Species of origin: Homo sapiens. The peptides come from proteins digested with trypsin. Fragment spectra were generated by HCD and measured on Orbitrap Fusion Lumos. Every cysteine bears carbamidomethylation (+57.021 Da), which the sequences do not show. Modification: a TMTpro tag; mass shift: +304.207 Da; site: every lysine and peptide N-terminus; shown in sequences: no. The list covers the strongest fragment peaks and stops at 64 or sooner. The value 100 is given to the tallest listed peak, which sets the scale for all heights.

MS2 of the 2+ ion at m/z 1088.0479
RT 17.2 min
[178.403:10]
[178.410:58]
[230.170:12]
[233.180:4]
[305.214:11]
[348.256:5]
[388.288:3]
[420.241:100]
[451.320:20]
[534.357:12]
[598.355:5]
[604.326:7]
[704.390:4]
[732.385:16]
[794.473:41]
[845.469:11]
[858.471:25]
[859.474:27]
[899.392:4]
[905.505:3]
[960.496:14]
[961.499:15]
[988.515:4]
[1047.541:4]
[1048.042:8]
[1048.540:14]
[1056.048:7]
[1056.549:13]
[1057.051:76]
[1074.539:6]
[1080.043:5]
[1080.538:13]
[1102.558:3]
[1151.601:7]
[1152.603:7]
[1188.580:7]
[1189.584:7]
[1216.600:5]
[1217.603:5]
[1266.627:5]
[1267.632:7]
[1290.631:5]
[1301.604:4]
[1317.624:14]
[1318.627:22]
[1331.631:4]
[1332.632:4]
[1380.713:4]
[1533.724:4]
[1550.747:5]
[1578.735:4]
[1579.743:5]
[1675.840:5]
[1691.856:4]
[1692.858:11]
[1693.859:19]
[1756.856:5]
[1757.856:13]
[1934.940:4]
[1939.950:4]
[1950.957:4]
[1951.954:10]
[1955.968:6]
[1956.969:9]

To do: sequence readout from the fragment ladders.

The neutral mass of the precursor (m/z 1088.0479, 2+) is 2174.081 Da.

The y ladder begins at 19.018 (water plus a proton) and is read from the C-terminus:
y1 451.320: +432.302 = K(+304.21)
y2 598.355: +147.035 = M(+15.99)
y4 858.471: +260.116 = a gap that fits L/I + M(+15.99), or P + Y (order open)
Remaining mass between the last y ion and MH+: 1316.62 = an unread stretch

The b ions, taken from the N-terminus, build up from a proton (1.007):
b1 420.241: +419.234 = D with the terminal +304.21
b3 604.326: +184.085 = a gap that fits P + S (order open)
b4 732.385: +128.059 = Q
b5 845.469: +113.084 = L/I
b6 960.496: +115.027 = D
b7 1074.539: +114.043 = N
b8 1188.580: +114.041 = N
b9 1317.624: +129.044 = E

Putting the steps together: D(184.085 Da)QLDNNE(260.116 Da)M[Oxidation]K. This is not a full sequence. Each L may be isoleucine.

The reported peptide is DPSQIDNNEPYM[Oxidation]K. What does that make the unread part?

184.085: PS, 184.085 by calculation
260.116: PY, 260.116 by calculation
Calculated mass 2174.081 Da; observed 2174.081 Da.

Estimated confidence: 0.99
What each peak is: {"y1": 451.320, "y2": 598.355, "y4": 858.471, "b1": 420.241, "b3": 604.326, "b4": 732.385, "b5": 845.469, "b6": 960.496, "b7": 1074.539, "b8": 1188.580, "b9": 1317.624, "y2-CH4SO": 534.357, "y4-CH4SO": 794.473, "y7-CH4SO": 1151.601, "y8-CH4SO": 1266.627, "y12-CH4SO": 1691.856, "a4": 704.390, "p-CH4SO 2+": 1056.048, "tag ion": 305.214, "y4 M+1": 859.474, "b6 M+1": 961.499, "p-CH4SO 2+ M+1": 1056.549, "y7-CH4SO M+1": 1152.603, "b8 M+1": 1189.584, "y8-CH4SO M+1": 1267.632, "b9 M+1": 1318.627}